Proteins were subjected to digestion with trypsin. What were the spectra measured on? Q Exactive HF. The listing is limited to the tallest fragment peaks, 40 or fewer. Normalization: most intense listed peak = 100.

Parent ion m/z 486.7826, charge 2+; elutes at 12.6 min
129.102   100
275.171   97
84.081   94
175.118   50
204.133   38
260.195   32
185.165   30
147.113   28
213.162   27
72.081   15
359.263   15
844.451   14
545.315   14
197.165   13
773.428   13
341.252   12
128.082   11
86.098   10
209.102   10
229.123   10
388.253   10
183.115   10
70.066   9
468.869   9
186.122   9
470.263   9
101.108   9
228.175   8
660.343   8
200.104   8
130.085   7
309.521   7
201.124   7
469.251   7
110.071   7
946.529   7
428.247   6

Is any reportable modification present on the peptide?
Modifications to report: none.

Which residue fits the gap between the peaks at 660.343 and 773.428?
gap=113.085; residue=leucine or isoleucine (L/I); residue mass=113.084

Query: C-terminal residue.
R (arginine).

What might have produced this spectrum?
KALDQNKR
P(correct): 99%

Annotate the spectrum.
84.081,imm(K-NH3)
86.098,imm(L/I)
101.108,a(1)
175.118,y(1)
183.115,b(2)-NH3
428.247,b(4)
545.315,y(4)
660.343,y(5)
773.428,y(6)
844.451,y(7)

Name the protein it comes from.
DNA-entry nuclease (endA, P0A3S3, Streptococcus pneumoniae), residues 210 to 217.

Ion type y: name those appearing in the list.
y1, y4, y5, y6 and y7.

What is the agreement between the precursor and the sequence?
The error is -0.6 ppm relative to the theoretical m/z of 486.7829.